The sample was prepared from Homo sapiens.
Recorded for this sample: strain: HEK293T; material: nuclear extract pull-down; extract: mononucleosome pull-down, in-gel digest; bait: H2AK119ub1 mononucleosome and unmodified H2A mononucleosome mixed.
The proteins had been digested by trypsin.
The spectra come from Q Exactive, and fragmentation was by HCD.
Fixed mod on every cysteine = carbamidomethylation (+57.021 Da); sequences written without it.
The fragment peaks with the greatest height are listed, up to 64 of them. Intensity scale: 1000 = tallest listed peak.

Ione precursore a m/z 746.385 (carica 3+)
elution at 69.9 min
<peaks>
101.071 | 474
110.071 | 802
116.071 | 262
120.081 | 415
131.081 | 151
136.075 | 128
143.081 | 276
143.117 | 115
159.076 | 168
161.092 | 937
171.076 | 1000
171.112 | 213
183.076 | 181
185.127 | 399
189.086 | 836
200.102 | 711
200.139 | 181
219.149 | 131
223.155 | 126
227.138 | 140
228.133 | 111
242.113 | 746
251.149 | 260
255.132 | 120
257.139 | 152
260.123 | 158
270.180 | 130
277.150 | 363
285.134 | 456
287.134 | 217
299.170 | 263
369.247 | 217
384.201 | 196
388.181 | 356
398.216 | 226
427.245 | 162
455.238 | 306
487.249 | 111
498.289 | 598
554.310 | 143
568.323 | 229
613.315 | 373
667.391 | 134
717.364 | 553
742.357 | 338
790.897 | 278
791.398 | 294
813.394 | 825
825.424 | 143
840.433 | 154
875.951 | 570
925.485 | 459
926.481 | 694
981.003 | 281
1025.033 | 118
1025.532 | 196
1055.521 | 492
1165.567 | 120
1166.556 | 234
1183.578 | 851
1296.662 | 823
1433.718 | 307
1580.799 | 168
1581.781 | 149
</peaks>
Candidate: TSAQVAVFHLQEIAEDELAR[Label:13C(6)15N(4)] (0.99)
PTMs: a heavy SILAC label on R20 | Chemical formula: C91[13C]6H155N23[15N]4O33 | Theoretical neutral mass: 2236.1363 Da | Explained intensity: 88% | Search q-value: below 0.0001 | From protein: Zinc finger protein 512B (ZNF512B, Q96KM6) | Location: 685-704 | Organism: Homo sapiens | Residues the ladder does not order: T1-S2, L18-A19
Fragment ions:
<peaks>
101.071 | 474 [imm Q]
110.071 | 802 [imm H]
116.071 | 262 [unassigned]
120.081 | 415 [imm F]
131.081 | 151 [internal SA-CO]
136.075 | 128 [unassigned]
143.081 | 276 [unassigned]
143.117 | 115 [internal VA-CO]
159.076 | 168 [internal SA]
161.092 | 937 [a2+]
171.076 | 1000 [b2-H2O+]
171.112 | 213 [internal VA]
183.076 | 181 [unassigned]
185.127 | 399 [y1+]
189.086 | 836 [b2+]
200.102 | 711 [internal AQ]
200.139 | 181 [internal QV-CO]
219.149 | 131 [unassigned]
223.155 | 126 [internal HL-CO]
227.138 | 140 [unassigned]
228.133 | 111 [internal QV]
242.113 | 746 [b3-H2O+]
251.149 | 260 [internal HL]
255.132 | 120 [unassigned]
257.139 | 152 [internal FH-CO]
260.123 | 158 [b3+]
270.180 | 130 [internal VAV]
277.150 | 363 [unassigned]
285.134 | 456 [internal FH]
287.134 | 217 [internal SAQ]
299.170 | 263 [internal AQV]
369.247 | 217 [y3+]
384.201 | 196 [internal VFH]
388.181 | 356 [b4+]
398.216 | 226 [internal FHL]
427.245 | 162 [unassigned]
455.238 | 306 [internal AVFH]
487.249 | 111 [b5+]
498.289 | 598 [y4+]
554.310 | 143 [unassigned]
568.323 | 229 [unassigned]
613.315 | 373 [y5+]
667.391 | 134 [unassigned]
717.364 | 553 [y12++]
742.357 | 338 [y6+]
790.897 | 278 [y13++]
791.398 | 294 [y13++ isotope]
813.394 | 825 [y7+]
825.424 | 143 [unassigned]
840.433 | 154 [y14++]
875.951 | 570 [y15++]
925.485 | 459 [y16++]
926.481 | 694 [y8+]
981.003 | 281 [y17-NH3++]
1025.033 | 118 [y18++]
1025.532 | 196 [y18++ isotope]
1055.521 | 492 [y9+]
1165.567 | 120 [y10-H2O+]
1166.556 | 234 [y10-NH3+]
1183.578 | 851 [y10+]
1296.662 | 823 [y11+]
1433.718 | 307 [y12+]
1580.799 | 168 [y13+]
1581.781 | 149 [unassigned]
</peaks>